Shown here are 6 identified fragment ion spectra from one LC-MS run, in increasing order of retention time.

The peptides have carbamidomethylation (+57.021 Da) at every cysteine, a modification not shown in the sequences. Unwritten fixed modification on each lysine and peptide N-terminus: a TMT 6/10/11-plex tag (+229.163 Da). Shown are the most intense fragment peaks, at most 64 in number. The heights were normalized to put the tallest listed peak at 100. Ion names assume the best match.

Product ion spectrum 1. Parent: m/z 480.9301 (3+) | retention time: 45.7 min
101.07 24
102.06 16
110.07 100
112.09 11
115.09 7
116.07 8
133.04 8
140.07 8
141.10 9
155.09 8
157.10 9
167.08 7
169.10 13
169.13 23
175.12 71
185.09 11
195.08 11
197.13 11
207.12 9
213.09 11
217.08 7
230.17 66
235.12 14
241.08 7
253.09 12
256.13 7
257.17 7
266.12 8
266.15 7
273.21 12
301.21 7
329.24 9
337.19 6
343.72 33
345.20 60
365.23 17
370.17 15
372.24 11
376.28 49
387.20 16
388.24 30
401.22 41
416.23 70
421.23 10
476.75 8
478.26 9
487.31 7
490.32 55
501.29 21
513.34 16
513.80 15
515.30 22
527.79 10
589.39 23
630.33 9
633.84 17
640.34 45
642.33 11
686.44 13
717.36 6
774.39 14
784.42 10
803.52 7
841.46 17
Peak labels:
y1+ 175.12
whole tag 230.17
y6+ 640.34
b5++ 401.22
b10++ 633.84
y3+ 387.20
y3-NH3+ 370.17
R-NH3 immonium 112.09
b8++ 527.79
b5-NH3+ 784.42
b1+ 329.24
b7++ 478.26
Proposed peptides:
1. VSNRDPGVPDR (99%)
Modifications: only the fixed ones | Theoretical neutral mass: 1439.7684 Da | Matched intensity: 26% | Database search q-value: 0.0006

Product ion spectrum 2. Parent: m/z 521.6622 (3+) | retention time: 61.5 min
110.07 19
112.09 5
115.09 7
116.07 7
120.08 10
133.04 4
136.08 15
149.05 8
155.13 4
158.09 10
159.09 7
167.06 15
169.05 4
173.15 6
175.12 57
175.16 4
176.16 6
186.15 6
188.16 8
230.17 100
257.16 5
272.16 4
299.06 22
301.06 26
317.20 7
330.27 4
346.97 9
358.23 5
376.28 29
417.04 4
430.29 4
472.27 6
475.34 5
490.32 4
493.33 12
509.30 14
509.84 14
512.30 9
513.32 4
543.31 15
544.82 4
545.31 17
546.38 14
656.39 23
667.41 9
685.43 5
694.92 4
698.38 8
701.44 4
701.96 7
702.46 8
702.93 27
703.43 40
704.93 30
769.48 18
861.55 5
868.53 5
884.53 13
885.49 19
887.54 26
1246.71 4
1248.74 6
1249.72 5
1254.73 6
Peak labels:
whole tag 230.17
y1+ 376.28
b3+ 545.31
b5++ 509.30
y5++ 509.84
y3+ 546.38
b1+ 317.20
y2+ 475.34
b6++ 544.82
b2+ 430.29
Proposed peptides:
1. SLDKDAVK (90%)
Modifications: only the fixed ones | Theoretical neutral mass: 1561.9648 Da | Matched intensity: 26% | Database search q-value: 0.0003

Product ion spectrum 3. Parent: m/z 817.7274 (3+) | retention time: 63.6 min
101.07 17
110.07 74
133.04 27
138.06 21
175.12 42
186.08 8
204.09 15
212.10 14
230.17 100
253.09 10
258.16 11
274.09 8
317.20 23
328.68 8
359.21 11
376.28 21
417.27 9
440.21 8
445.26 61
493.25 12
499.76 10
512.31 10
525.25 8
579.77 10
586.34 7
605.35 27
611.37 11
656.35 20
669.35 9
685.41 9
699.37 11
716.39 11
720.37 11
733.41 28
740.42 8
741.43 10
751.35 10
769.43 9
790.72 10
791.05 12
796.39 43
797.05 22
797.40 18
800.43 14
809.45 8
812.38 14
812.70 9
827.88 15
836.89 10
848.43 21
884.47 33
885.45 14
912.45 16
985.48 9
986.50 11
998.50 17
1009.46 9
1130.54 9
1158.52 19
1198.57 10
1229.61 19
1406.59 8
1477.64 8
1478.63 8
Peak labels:
whole tag 230.17
H immonium 110.07
b2+ 445.26
prec-CH4SO+++ 796.39
y1+ 175.12
b6+ 884.47
y6-CH4SO+ 733.41
y5-CH4SO+ 605.35
C(cam) immonium 133.04
b1+ 317.20
y7-CH4SO+ 848.43
b4+ 656.35
b8+ 1158.52
y6+ 797.40
Q immonium 101.07
b7+ 998.50
y7+ 912.45
b12++ 827.88
y8-CH4SO++ 493.25
y2-CH4SO+ 258.16
y5+ 669.35
a2+ 417.27
a8+ 1130.54
b5+ 769.43
y8++ 525.25
int. PNLD 440.21
Proposed peptides:
1. SQPNLDNCPFHDQPHLM[+15.9949]R (90%)
Modifications: oxidation on M17 | Theoretical neutral mass: 2450.1422 Da | Matched intensity: 61% | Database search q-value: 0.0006

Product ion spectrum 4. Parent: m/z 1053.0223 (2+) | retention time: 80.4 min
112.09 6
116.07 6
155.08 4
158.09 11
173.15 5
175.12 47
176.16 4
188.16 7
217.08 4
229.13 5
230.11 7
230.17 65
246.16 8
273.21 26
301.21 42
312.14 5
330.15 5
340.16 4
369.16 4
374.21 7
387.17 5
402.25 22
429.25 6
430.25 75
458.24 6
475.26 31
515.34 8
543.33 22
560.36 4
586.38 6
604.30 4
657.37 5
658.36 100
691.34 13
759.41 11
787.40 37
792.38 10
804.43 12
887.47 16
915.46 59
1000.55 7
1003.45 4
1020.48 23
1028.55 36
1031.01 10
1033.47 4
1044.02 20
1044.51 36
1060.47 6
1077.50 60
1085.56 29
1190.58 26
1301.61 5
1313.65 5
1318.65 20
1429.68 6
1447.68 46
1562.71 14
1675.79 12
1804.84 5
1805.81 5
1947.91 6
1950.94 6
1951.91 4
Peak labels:
b4+ 658.36
b2+ 430.25
whole tag 230.17
y10+ 1077.50
b6+ 915.46
y1+ 175.12
y13+ 1447.68
b1+ 301.21
b5+ 787.40
b7+ 1028.55
prec-NH3++ 1044.51
y4+ 475.26
b8+ 1085.56
y11+ 1190.58
a1+ 273.21
y9+ 1020.48
a2+ 402.25
b3+ 543.33
y12+ 1318.65
prec-H2O++ 1044.02
a6+ 887.47
y14+ 1562.71
y6+ 691.34
y15+ 1675.79
a5+ 759.41
y1-NH3+ 158.09
y7+ 792.38
y2+ 246.16
a3+ 515.34
y3+ 374.21
a7+ 1000.55
int. TQ 230.11
y13-H2O+ 1429.68
R-NH3 immonium 112.09
y10-NH3+ 1060.47
y4-NH3+ 458.24
y12-NH3+ 1301.61
int. PMT 330.15
int. GPMT 387.17
y16+ 1804.84
b10+ 1313.65
int. PMT-H2O 312.14
y2-NH3+ 229.13
y5+ 604.30
y9-NH3+ 1003.45
int. GP 155.08
int. SE 217.08
Proposed peptides:
1. AELDEQLGPMTSETQAR (99%)
Modifications: only the fixed ones | Theoretical neutral mass: 2104.0309 Da | Matched intensity: 91% | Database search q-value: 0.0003

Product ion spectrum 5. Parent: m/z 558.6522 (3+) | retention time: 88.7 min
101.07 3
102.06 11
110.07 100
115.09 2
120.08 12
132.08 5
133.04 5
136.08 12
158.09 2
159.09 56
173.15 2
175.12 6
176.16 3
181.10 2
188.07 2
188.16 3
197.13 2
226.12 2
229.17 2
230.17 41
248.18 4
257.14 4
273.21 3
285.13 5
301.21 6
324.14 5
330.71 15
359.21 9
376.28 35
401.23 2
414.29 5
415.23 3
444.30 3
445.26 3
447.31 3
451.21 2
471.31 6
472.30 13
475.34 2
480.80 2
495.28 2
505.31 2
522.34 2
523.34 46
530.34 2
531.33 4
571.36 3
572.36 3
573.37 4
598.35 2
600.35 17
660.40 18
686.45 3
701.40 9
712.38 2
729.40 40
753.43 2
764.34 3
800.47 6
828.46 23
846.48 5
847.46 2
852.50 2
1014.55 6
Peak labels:
H immonium 110.07
W immonium 159.09
y2+ 523.34
whole tag 230.17
b5+ 729.40
y1+ 376.28
b6+ 828.46
y3+ 660.40
b4+ 600.35
y3++ 330.71
F immonium 120.08
E immonium 102.06
a5+ 701.40
b3+ 471.31
b7+ 1014.55
b1+ 301.21
a6+ 800.47
b2+ 414.29
y4+ 846.48
int. HF 285.13
int. WH 324.14
int. HF-CO 257.14
a4+ 572.36
y4-NH3++ 415.23
a1+ 273.21
Proposed peptides:
1. ALGEEVWHFK (99%)
Modifications: only the fixed ones | Theoretical neutral mass: 1672.9343 Da | Matched intensity: 79% | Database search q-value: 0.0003

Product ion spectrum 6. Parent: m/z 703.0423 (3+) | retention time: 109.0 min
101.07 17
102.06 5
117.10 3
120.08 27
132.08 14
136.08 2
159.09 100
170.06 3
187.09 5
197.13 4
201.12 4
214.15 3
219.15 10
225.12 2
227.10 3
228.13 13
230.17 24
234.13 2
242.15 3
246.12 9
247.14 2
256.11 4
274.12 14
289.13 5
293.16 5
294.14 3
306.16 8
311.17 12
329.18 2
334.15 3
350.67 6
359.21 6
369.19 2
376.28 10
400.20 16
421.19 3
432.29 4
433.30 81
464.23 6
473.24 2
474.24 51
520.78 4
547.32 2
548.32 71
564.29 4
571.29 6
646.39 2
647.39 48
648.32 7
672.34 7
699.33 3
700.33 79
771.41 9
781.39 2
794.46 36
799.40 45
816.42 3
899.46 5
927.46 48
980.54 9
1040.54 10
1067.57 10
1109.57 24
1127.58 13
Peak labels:
W immonium 159.09
y2+ 433.30
b4+ 700.33
y3+ 548.32
b2+ 474.24
b6+ 927.46
y4+ 647.39
b5+ 799.40
y5+ 794.46
F immonium 120.08
whole tag 230.17
b8-H2O+ 1109.57
Q immonium 101.07
int. SW 274.12
b8+ 1127.58
int. VQ 228.13
int. QIS-H2O 311.17
int. FV-CO 219.15
b7+ 1040.54
y1+ 376.28
y7+ 1067.57
y6+ 980.54
int. SW-CO 246.12
a5+ 771.41
int. WF-CO 306.16
a4+ 672.34
b3+ 571.29
b1+ 359.21
E immonium 102.06
a6+ 899.46
int. IS 201.12
int. SW-H2O 256.11
int. QI-CO 214.15
int. SWF 421.19
int. QI 242.15
int. WF 334.15
int. PE 227.10
b5-H2O+ 781.39
int. QIS 329.18
int. FV 247.14
Proposed peptides:
1. EDPEVQISWFVDGK (99%)
Modifications: only the fixed ones | Theoretical neutral mass: 2106.1039 Da | Matched intensity: 88% | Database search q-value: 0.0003

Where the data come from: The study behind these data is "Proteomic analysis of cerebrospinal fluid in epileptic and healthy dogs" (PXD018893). The material is from Canis lupus familiaris. CSF proteins (35 µg) reduced, alkylated, acetone-precipitated, trypsin-digested, TMT sixplex labelled with pooled internal standard; nanoLC on 50 cm PepMap C18, 120 min gradient, Q Exactive Plus positive mode DDA Top8 with HCD. The sample: material: cerebrospinal fluid. Proteolysis: trypsin. The peptides were measured on Q Exactive Plus.